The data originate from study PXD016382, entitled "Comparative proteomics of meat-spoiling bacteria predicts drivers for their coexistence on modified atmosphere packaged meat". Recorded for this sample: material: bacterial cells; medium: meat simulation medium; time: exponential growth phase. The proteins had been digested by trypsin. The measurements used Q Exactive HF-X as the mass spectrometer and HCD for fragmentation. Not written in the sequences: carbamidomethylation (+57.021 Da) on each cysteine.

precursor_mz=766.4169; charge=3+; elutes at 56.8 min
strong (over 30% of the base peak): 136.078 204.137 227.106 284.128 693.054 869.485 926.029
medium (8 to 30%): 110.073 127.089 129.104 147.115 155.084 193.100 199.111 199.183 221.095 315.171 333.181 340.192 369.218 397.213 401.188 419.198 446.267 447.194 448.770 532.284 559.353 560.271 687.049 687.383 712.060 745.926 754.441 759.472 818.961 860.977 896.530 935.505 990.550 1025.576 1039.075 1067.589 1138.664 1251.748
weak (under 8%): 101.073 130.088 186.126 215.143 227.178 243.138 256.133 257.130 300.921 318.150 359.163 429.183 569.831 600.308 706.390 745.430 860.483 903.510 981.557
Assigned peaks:
| m/z | ion |
|---|---|
| 147.115 | y(1) +K |
| 204.137 | y(2) +G |
| 333.181 | y(3) +E |
| 446.267 | y(4) +L |
| 559.353 | y(5) +L |
| 759.472 | y(7) +SL |
| 896.530 | y(8) +H |
| 448.770 | y(8)++ |
| 1025.576 | y(9) +E |
| 1138.664 | y(10) +L |
| 569.831 | y(10)++ |
| 1251.748 | y(11) +L |
| 754.441 | y(13)++ +QQ |
| 818.961 | y(14)++ +E |
| 869.485 | y(15)++ +T |
| 926.029 | y(16)++ +I |
| 990.550 | y(17)++ +E |
| 1039.075 | y(18)++ +P |
| 693.054 | y(18)+++ |
| 1067.589 | y(19)++ +G |
| 712.060 | y(19)+++ |
| 221.095 | b(2) +YG |
| 318.150 | b(3) +P |
| 447.194 | b(4) +E |
| 129.104 | y(1)-H2O |
| 130.088 | y(1)-NH3 |
| 186.126 | y(2)-H2O |
| 315.171 | y(3)-H2O |
| 745.430 | y(13)-H2O++ |
| 745.926 | y(13)-NH3++ |
| 860.483 | y(15)-H2O++ |
| 860.977 | y(15)-NH3++ |
| 429.183 | b(4)-H2O |
| 193.100 | a(2) |
| 419.198 | a(4) |
| 127.089 | internal-GP-CO |
| 155.084 | internal-GP |
| 199.111 | internal-PE-CO |
| 199.183 | internal-LL-CO |
| 215.143 | internal-IT |
| 227.106 | internal-PE |
| 227.178 | internal-LL |
| 243.138 | internal-EI |
| 257.130 | internal-QQ |
| 284.128 | internal-GPE |
| 340.192 | internal-PEI |
| 359.163 | internal-TEQ |
| 397.213 | internal-GPEI |
| 101.073 | immonium Q |
| 110.073 | immonium H |
| 136.078 | immonium Y |
ID: YGPEITEQQLLEHSLLLEGK
Chance of being right: 99%
Modified residues: none; Molecular formula: C103H165N25O34; Share of listed intensity explained: 89%; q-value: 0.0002; Observed mass: 2296.229 Da; Residues whose order the peaks leave open: S14-L15